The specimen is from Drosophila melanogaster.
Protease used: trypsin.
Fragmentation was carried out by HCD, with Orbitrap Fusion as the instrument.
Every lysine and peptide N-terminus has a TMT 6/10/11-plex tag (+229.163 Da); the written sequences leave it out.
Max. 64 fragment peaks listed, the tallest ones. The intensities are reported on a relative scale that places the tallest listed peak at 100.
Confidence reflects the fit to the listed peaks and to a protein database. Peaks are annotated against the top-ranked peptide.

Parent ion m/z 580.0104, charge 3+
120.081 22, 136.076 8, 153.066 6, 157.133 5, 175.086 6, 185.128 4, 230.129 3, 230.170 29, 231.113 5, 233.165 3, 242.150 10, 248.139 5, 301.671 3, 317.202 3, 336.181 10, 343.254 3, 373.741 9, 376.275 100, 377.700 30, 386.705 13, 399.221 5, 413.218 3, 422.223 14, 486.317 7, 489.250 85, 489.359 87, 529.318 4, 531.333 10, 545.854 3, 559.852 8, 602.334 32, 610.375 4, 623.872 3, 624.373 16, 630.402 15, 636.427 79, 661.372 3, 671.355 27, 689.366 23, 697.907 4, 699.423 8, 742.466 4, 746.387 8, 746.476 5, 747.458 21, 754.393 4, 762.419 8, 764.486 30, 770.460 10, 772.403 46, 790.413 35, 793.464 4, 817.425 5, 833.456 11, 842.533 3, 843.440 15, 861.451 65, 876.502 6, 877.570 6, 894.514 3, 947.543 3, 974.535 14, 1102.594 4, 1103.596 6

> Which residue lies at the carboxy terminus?
The residue is lysine (K).

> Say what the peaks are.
{"y1 +K": 376.275, "y2 +L": 489.359, "y3 +F": 636.427, "y4 +Q": 764.486, "y5 +L": 877.570, "b1 +S": 317.202, "b3 +GD": 489.250, "b4 +I": 602.334, "b5 +S": 689.366, "b6 +T": 790.413, "b7 +A": 861.451, "b8 +L": 974.535, "b9 +Q": 1102.594, "y4-18": 746.476, "y4-17": 747.458, "b5-18": 671.355, "b6-18": 772.403, "b7-18": 843.440, "a5": 661.372, "a6": 762.419, "a7": 833.456, "int. AL-28": 157.133, "int. AL": 185.128, "int. LQ": 242.150, "Imm-F": 120.081, "cleaved tag": 230.170}

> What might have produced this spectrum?
SGDISTALQFLK (almost certain, 99%)

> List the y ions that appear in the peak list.
y1, y2, y3, y4 and y5.

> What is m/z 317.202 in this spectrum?
m/z 317.202 is assigned as b1, that is, the first residue (S), charge 1+.